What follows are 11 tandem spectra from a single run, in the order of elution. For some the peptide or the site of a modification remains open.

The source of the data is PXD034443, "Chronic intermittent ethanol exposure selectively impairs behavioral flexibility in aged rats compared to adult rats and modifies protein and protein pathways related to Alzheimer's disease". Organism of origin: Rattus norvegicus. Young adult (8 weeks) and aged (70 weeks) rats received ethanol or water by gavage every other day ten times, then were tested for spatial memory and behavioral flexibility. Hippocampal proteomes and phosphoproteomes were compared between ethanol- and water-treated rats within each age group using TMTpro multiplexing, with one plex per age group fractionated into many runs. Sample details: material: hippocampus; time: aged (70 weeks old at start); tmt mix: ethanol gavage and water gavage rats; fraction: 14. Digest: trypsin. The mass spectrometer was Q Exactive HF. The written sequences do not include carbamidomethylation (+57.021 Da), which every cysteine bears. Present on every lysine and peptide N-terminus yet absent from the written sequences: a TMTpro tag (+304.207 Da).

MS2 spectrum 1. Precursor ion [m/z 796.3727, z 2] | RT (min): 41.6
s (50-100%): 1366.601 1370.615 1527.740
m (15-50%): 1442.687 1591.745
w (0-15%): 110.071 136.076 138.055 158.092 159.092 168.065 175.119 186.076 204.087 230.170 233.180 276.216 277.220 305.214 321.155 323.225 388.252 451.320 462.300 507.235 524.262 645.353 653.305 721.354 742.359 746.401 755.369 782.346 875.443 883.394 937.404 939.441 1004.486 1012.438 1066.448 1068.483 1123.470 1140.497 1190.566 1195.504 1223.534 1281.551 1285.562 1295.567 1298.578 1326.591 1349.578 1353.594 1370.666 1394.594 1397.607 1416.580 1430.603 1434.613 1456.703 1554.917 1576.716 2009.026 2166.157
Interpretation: M[+15.9949]QETEEWYR
Confidence: 90%
Matched intensity: 21%
Cleavages seen: 7 of 8
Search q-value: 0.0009
Identified fragments: 1591.745 (prec), 175.119 (y1), 1004.486 (b6-CH4SO), 524.262 (y3), 1140.497 (y8), 653.305 (y4), 883.394 (y6), 159.092 (imm(W)), 1068.483 (b6), 321.155 (y2-NH3), 305.214 (cleaved tag), 875.443 (b5-CH4SO), 782.346 (y5), 136.076 (imm(Y)), 1123.470 (y8-NH3), 1012.438 (y7), 645.353 (b3-CH4SO), 1190.566 (b7-CH4SO), 507.235 (y3-NH3), 939.441 (b5), 158.092 (y1-NH3), 746.401 (b4-CH4SO)

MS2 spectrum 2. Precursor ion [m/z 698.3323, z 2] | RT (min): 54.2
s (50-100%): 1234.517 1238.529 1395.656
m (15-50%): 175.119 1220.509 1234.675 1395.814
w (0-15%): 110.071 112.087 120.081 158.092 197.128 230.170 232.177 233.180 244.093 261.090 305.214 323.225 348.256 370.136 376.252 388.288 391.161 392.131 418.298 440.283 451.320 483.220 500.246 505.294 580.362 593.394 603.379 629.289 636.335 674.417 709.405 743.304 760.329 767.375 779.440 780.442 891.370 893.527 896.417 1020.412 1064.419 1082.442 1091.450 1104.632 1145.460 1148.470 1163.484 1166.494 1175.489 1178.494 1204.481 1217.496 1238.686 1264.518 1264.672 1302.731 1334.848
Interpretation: AEMMELN[-17.0265]DR
Confidence: 75%
Identified fragments: 1395.656 (prec), 175.119 (y1), 891.370 (y7), 500.246 (y4), 636.335 (b3), 896.417 (b5), 767.375 (b4), 305.214 (cleaved tag), 1020.412 (y8), 505.294 (b2), 376.252 (b1), 348.256 (a1), 112.087 (imm(R-NH3)), 760.329 (y6), 158.092 (y1-NH3), 370.136 (y3-NH3), 483.220 (y4-NH3), 629.289 (y5), 743.304 (y6-NH3)

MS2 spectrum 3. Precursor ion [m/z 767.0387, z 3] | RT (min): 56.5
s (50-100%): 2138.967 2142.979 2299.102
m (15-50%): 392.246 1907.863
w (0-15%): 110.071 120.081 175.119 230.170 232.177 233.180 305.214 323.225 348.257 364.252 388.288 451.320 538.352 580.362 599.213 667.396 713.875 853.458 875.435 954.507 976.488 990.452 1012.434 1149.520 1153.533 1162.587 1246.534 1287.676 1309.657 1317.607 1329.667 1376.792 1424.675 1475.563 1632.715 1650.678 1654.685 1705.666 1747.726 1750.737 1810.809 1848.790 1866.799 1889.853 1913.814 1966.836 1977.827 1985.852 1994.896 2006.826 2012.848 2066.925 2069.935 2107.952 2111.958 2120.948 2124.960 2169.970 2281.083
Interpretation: SPPCEDFSVTGESEK with a sodium ion in place of a proton (+21.982 Da) (unlocalised)
Confidence: 90%
Identified fragments: 2299.102 (prec), 1907.863 (y14), 392.246 (b1), 451.320 (y1), 1810.809 (y13), 305.214 (cleaved tag), 364.252 (a1), 667.396 (y3), 1848.790 (b14), 1889.853 (y14-H2O), 1632.715 (b12), 853.458 (y5), 1287.676 (y9), 1246.534 (b8), 954.507 (y6), 1012.434 (b6), 1424.675 (y10), 120.081 (imm(F)), 580.362 (y2)

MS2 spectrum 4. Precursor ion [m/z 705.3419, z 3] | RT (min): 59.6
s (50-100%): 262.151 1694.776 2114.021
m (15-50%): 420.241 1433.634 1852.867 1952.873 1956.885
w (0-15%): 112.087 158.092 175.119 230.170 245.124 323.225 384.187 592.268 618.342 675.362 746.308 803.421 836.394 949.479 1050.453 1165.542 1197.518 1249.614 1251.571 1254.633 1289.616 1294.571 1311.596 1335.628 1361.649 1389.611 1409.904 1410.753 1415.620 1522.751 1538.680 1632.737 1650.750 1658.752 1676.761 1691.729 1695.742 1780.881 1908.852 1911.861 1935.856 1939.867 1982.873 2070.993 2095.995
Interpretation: DPTGQPGGELMLGGTDSR, carrying a sodium ion in place of a proton (+21.982 Da) at an undetermined site
Confidence: 90%
Identified fragments: 1694.776 (y17), 2114.021 (prec), 262.151 (y2), 1852.867 (b16), 420.241 (b1), 1676.761 (y17-H2O), 1294.571 (y13-NH3), 175.119 (y1), 803.421 (b5), 1165.542 (b9), 949.479 (y9), 592.268 (y6), 245.124 (y2-NH3), 158.092 (y1-NH3), 1311.596 (y13), 112.087 (imm(R-NH3)), 675.362 (b4), 836.394 (y8), 618.342 (b3), 1197.518 (y12-NH3), 1522.751 (b12), 384.187 (int. PTGQ)

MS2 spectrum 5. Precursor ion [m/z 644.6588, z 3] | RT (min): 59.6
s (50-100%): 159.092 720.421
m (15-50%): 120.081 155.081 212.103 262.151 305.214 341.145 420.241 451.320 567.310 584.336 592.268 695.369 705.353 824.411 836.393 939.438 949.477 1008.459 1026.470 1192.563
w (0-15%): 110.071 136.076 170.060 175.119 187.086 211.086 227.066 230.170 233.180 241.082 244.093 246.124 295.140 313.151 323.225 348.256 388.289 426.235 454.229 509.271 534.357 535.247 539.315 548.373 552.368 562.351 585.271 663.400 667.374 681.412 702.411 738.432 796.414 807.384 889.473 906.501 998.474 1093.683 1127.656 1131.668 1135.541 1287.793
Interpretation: unidentified

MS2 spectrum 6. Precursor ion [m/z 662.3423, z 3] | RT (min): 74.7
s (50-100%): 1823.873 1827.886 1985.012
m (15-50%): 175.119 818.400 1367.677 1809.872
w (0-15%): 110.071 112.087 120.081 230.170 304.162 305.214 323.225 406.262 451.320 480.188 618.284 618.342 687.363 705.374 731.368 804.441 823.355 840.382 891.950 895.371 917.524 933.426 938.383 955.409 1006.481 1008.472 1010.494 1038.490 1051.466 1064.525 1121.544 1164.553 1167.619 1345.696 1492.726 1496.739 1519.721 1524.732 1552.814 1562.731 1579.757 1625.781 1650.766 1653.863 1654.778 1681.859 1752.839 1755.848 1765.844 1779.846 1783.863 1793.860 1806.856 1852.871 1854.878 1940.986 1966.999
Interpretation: TPDSVIIDSLGQEER + a sodium ion in place of a proton (+21.982 Da) (site open)
Confidence: 90%
Identified fragments: 1985.012 (prec), 818.400 (y7), 1367.677 (y12), 175.119 (y1), 304.162 (y2), 1579.757 (y14), 1167.619 (b8), 618.342 (b3), 1681.859 (b13), 406.262 (b1), 804.441 (b5), 705.374 (b4), 1653.863 (a13), 1051.466 (y9-NH3), 1164.553 (y10-NH3), 938.383 (y8-NH3), 1562.731 (y14-NH3), 1552.814 (b12), 1793.860 (b14-NH3), 618.284 (y5), 305.214 (cleaved tag), 687.363 (b4-H2O), 731.368 (y6), 112.087 (imm(R-NH3)), 917.524 (b6), 955.409 (y8)

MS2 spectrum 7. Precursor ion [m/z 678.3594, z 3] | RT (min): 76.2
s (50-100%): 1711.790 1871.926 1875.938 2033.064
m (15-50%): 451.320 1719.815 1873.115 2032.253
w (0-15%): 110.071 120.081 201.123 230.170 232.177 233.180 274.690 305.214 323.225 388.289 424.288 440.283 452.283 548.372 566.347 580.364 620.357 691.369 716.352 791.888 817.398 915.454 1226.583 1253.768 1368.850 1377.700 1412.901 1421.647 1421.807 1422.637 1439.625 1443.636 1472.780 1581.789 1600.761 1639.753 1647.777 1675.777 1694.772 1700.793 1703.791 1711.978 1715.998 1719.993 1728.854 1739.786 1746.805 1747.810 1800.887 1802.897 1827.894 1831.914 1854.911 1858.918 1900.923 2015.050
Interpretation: unidentified

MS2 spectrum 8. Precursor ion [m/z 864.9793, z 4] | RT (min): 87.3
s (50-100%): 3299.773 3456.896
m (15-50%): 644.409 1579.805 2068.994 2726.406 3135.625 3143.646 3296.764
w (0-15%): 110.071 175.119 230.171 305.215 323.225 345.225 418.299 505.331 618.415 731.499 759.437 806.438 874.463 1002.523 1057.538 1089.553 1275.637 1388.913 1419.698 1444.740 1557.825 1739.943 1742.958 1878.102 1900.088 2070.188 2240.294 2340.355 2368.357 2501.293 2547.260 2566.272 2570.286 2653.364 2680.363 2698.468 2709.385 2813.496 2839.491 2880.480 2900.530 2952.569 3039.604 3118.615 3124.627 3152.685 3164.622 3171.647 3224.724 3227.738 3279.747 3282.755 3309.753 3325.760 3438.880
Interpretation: ISILPQKPYNDIGIGQSQDDSIVGLR + a sodium ion in place of a proton (+21.982 Da) (site open)
Confidence: 90%
Identified fragments: 3456.896 (prec), 2726.406 (y22), 2068.994 (y19), 644.409 (y6), 3039.604 (y25), 731.499 (b4), 759.437 (y7), 1388.913 (b7), 2070.188 (b13), 618.415 (b3), 2839.491 (y23), 175.119 (y1), 1089.553 (y10), 418.299 (b1), 1557.825 (y15), 2813.496 (b20), 874.463 (y8), 2709.385 (y22-NH3), 505.331 (b2), 2501.293 (y20), 1900.088 (b11), 2368.357 (b16), 2698.468 (b19), 305.215 (cleaved tag), 2240.294 (b15), 2900.530 (b21), 1002.523 (y9), 1444.740 (y14), 2340.355 (a16), 345.225 (y3), 3152.685 (b24-NH3), 2952.569 (y24)

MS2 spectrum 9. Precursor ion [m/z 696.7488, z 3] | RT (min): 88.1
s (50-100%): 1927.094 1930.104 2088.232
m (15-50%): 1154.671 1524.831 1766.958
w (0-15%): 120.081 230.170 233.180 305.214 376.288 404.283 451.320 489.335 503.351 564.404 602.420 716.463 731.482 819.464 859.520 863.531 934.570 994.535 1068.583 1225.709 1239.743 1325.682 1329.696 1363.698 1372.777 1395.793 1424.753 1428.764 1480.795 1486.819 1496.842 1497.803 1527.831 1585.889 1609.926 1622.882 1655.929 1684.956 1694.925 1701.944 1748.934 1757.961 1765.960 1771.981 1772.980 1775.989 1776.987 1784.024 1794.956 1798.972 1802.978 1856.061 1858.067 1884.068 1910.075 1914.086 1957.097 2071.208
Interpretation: VVVNFAPTIQEIK plus a sodium ion in place of a proton (+21.982 Da), site not determined
Confidence: 90%
Identified fragments: 2088.232 (prec), 1524.831 (b11), 1154.671 (y7), 1684.956 (y12), 404.283 (b1), 1585.889 (y11), 1486.819 (y10), 602.420 (b3), 451.320 (y1), 503.351 (b2), 1225.709 (y8), 716.463 (b4), 120.081 (imm(F)), 1372.777 (y9), 305.214 (cleaved tag), 376.288 (a1), 564.404 (y2), 1496.842 (a11), 934.570 (b6), 863.531 (b5)

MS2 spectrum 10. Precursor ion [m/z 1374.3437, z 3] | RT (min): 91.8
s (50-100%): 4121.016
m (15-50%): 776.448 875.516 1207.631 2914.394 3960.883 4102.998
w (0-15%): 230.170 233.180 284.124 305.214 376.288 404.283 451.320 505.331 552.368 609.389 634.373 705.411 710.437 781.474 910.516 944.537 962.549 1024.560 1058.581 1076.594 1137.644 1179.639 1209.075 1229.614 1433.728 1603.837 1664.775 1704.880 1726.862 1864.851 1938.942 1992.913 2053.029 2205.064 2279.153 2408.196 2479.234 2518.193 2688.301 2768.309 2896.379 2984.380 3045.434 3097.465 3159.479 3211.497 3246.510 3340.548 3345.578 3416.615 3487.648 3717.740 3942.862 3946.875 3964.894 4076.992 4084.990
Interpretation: VTEAAVSNMPEGLTPDLVQEACESELNEATGTK with a sodium ion in place of a proton (+21.982 Da); the site is not settled
Confidence: 90%
Identified fragments: 4121.016 (prec), 776.448 (b5), 875.516 (b6), 1207.631 (b9), 2914.394 (y24), 404.283 (b1), 705.411 (b4), 1076.594 (b8), 609.389 (y3), 710.437 (y4), 1938.942 (b16), 781.474 (y5), 634.373 (b3), 3246.510 (y27), 962.549 (b7), 2688.301 (y22), 451.320 (y1), 1209.075 (y19 2+), 1024.560 (y7), 2408.196 (b20), 1058.581 (b8-H2O), 2518.193 (y20), 1137.644 (y8), 910.516 (y6), 2984.380 (b25), 376.288 (a1), 305.214 (cleaved tag), 505.331 (b2), 2768.309 (b23), 3717.740 (y32), 2279.153 (b19), 2479.234 (b21), 3045.434 (y25), 2896.379 (y24-H2O), 3340.548 (b28), 944.537 (b7-H2O), 552.368 (y2), 3345.578 (y28), 3487.648 (y30), 1704.880 (b14), 3211.497 (b27), 3097.465 (b26), 1433.728 (b11), 284.124 (int. PEG), 3416.615 (y29), 1664.775 (y28-NH3 2+), 1179.639 (a9), 3159.479 (y26), 1603.837 (b13)

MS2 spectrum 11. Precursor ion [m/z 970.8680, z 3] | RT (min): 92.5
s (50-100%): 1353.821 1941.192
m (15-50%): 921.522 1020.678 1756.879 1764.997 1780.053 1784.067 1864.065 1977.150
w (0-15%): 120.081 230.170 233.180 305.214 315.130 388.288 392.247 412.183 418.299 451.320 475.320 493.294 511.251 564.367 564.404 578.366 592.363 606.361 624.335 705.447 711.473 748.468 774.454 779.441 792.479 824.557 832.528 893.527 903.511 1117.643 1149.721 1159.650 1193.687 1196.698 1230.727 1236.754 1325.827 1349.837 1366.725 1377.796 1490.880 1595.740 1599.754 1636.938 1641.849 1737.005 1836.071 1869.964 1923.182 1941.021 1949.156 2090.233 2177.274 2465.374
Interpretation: LGMPAFKPGEQVLLSSSNLQDA
Confidence: 99%
Matched intensity: 39%
Cleavages seen: 13 of 21
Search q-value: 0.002
Identified fragments: 1353.821 (b7), 921.522 (b6), 1864.065 (b12), 1977.150 (b13), 1764.997 (b11), 606.361 (b3), 2090.233 (b14), 903.511 (b6-H2O), 1636.938 (b10), 305.214 (cleaved tag), 418.299 (b1), 774.454 (b5), 412.183 (int. PGEQ), 2177.274 (b15), 1325.827 (a7), 893.527 (a6), 1836.071 (a12), 1490.880 (b9-NH3), 511.251 (int. PGEQV), 748.468 (int. PAFK), 315.130 (y3-H2O), 475.320 (b2), 1737.005 (a11), 624.335 (int. PGEQVL), 1949.156 (a13), 2465.374 (b18), 120.081 (imm(F)), 578.366 (a3)